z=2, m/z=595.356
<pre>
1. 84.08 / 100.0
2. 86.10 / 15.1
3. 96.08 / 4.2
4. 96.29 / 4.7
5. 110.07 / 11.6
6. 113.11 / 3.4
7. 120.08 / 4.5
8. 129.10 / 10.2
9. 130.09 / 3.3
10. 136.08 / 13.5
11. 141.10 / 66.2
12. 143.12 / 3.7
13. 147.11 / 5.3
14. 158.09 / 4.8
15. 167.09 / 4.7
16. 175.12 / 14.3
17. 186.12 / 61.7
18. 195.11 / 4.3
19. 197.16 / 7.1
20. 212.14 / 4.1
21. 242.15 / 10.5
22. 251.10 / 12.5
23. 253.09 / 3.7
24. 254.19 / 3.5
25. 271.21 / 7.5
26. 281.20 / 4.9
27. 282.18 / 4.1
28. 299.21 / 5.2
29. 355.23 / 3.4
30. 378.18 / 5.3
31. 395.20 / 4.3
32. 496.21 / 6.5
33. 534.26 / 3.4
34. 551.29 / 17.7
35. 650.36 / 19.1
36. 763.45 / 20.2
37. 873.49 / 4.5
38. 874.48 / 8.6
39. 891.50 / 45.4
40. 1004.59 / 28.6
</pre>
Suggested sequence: (+57.02)-KLQLVGVGYR
Est. probability: 80%
Close rivals: K(+57.02)LQLVGVGYR - 10%
The doubt is over which residue is modified.
Species: Escherichia coli
Precursor neutral mass: 1188.697 Da
Peak labels, assuming the first: {"imm K-NH3": 84.08, "b1": 186.12, "y8": 891.50, "y9": 1004.59, "y7": 763.45, "y6": 650.36, "y5": 551.29, "imm L/I": 86.10, "y1": 175.12, "imm Y": 136.08, "internal LQ": 242.15, "y8-NH3": 874.48, "a2": 271.21, "y3-NH3": 378.18, "b2": 299.21, "b2-H2O": 281.20, "y1-NH3": 158.09, "y3": 395.20, "b2-NH3": 282.18, "internal LQL": 355.23, "y5-NH3": 534.26}

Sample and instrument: The sample originates from Escherichia coli. Digestion: trypsin. Instrument: Q Exactive, HCD.